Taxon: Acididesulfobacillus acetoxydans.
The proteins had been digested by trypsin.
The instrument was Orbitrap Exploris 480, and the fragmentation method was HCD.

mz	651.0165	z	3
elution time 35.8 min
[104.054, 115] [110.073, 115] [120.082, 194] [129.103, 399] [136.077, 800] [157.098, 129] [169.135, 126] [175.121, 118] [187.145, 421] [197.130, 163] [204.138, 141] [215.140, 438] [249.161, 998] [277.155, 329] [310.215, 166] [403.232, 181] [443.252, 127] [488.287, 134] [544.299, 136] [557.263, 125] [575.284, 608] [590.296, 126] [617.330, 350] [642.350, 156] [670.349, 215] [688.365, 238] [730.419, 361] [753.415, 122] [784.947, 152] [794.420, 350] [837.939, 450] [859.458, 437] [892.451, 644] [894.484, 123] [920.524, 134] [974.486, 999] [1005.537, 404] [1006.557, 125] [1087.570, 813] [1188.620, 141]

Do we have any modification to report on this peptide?
None.

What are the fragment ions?
y2: 204.138
y5: 403.232
y7: 575.284
y8: 688.365
y10: 892.451
y11: 1005.537
y16²⁺: 794.420
y17²⁺: 837.939
y18²⁺: 894.484
b2: 277.155
y1-H2O: 129.103
y7-H2O: 557.263
y8-H2O: 670.349
a2: 249.161
immonium F: 120.082
immonium Y: 136.077

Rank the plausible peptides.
{"YLSPEDKLIGFLGDAGAGK": 0.99}
Likely co-fragmented peptide: LTLDEIEAEIR [z=2] - y1 175.121, b2 215.140, b4 443.252, y4 488.287, y5 617.330, y7 859.458, y8 974.486, y9 1087.570, y10 1188.620